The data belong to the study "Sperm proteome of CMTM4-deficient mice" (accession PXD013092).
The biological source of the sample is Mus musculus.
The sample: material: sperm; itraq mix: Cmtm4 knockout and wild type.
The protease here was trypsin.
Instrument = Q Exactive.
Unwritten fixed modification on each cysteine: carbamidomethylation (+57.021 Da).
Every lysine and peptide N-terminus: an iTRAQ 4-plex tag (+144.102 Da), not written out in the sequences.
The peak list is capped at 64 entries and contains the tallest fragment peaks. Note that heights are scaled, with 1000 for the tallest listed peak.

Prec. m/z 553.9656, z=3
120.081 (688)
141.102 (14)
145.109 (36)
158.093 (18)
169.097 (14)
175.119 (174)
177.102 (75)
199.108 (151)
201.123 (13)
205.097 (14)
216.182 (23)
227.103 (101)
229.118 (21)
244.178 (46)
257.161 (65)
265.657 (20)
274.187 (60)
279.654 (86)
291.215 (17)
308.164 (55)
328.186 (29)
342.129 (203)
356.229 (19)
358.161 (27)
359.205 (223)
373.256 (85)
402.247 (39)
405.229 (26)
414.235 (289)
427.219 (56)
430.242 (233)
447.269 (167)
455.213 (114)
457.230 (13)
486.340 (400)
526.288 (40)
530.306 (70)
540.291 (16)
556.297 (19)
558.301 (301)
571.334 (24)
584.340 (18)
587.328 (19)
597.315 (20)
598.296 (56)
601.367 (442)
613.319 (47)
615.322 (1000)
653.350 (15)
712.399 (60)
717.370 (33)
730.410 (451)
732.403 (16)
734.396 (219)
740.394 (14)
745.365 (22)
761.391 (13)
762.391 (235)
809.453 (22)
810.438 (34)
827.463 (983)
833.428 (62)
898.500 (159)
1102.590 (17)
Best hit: VDAQGFAPEDLVVR (confident, 99%)
Chemical formula: C71[13C]3H118N19[15N]O23 | Theoretical neutral mass: 1658.8750 Da | Precursor error: +0.0 ppm | Explained intensity: 92% | Bonds covered: 13 of 13 | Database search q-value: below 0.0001 | Taxon: Mus musculus | Order not shown by the fragments: none
Identified fragments:
175.119: y1
274.187: y2
373.256: y3
486.340: y4
601.367: y5
730.410: y6
827.463: y7
414.235: y7^2
898.500: y8
1102.590: y10
244.178: b1
359.205: b2
430.242: b3
558.301: b4
615.322: b5
762.391: b6
833.428: b7
158.093: y1-NH3
257.161: y2-NH3
356.229: y3-NH3
584.340: y5-NH3
712.399: y6-H2O
809.453: y7-H2O
810.438: y7-NH3
405.229: y7-H2O^2
540.291: b4-H2O
597.315: b5-H2O
598.296: b5-NH3
745.365: b6-NH3
216.182: a1
402.247: a3
530.306: a4
587.328: a5
734.396: a6
141.102: internal AP-CO
169.097: internal AP
177.102: internal GF-CO
199.108: internal PE-CO
201.123: internal DL-CO
205.097: internal GF
227.103: internal PE
229.118: internal DL
328.186: internal DLV
342.129: internal PED
358.161: internal EDL
455.213: internal PEDL
457.230: internal EDLV
653.350: internal PEDLVV
120.081: immonium F
145.109: cleaved tag